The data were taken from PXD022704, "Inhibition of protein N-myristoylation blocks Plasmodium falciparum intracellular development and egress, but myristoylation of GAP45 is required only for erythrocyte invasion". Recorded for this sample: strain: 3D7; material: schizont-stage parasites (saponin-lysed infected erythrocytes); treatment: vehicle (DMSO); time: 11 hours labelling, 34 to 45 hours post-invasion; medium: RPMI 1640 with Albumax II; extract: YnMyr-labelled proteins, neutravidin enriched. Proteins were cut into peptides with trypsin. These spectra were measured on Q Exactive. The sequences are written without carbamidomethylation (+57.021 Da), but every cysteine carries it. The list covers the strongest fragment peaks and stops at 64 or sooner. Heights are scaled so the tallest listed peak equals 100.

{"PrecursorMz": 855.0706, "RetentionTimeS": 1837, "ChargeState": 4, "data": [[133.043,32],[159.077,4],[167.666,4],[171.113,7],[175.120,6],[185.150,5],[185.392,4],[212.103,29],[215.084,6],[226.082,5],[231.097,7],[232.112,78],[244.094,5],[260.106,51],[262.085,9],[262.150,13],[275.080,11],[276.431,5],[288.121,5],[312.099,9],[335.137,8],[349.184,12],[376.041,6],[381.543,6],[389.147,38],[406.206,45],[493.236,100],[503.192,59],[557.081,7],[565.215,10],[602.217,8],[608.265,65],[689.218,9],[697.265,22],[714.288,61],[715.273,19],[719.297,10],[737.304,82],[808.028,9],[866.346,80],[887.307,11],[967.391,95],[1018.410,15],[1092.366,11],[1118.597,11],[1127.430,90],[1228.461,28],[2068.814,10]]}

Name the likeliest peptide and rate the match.
CVENPNPTCNENNGGCDADATCTEEDSGSSR
Assignment confidence: 0.99

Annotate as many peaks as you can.
493.236,y5
967.391,y9
1127.430,y10
737.304,y7
866.346,y8
232.112,a2
608.265,y6
714.288,b6
503.192,b4
260.106,b2
406.206,y4
389.147,b3
133.043,a1
212.103,internal NP
1228.461,y11
697.265,b6-NH3
262.150,y2
349.184,y3
275.080,internal CN
719.297,y7-H2O
262.085,internal TC
231.097,internal TE
175.120,y1
226.082,internal EN-H2O
244.094,internal EN
288.121,internal DAT

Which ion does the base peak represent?
What appears at m/z 493.236 is y5, namely the last 5 residues (SGSSR), charge 1+.

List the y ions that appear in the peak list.
y1, y2, y3, y4, y5, y6, y7, y8, y9, y10 and y11.